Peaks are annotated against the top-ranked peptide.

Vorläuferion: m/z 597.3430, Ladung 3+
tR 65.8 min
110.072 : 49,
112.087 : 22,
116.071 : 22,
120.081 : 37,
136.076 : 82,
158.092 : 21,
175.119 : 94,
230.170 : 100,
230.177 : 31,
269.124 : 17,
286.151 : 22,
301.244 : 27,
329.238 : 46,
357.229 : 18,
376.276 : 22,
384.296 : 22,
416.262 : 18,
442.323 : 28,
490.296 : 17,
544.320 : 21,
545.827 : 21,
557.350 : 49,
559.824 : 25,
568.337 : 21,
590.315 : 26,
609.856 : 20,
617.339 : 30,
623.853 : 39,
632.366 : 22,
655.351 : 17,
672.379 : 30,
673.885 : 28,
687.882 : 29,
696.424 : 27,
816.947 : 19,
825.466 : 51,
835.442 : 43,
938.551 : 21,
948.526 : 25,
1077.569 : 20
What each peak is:
112.087: imm. R-NH3
136.076: imm. Y
158.092: y1-NH3
175.119: y1
230.170: whole tag
286.151: y2-NH3
301.244: a1
329.238: b1
357.229: b4 2+
416.262: y3
442.323: b2
544.320: y4
557.350: b3
559.824: b7 2+
617.339: y9 2+
623.853: b8 2+
655.351: y5-NH3
672.379: y5
687.882: b9 2+
696.424: b4-NH3
825.466: b5-NH3
835.442: y6
938.551: b6-NH3
948.526: y7
1077.569: y8
Leading candidate: (+229.16)-VIDRELYQQLQR - firm, 99%
PTMs: a TMT 6/10/11-plex tag on the N-terminus | Theoretical neutral mass: 1789.0049 Da | Error: +1.3 ppm | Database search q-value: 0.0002 | Measured neutral mass: 1789.007 Da | Residues the ladder does not order: L10-Q11

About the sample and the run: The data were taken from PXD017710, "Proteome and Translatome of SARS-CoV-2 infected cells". Derived from Homo sapiens. Peptides were generated by digestion with trypsin. Peptides were fragmented with HCD and the spectra were recorded on Q Exactive HF.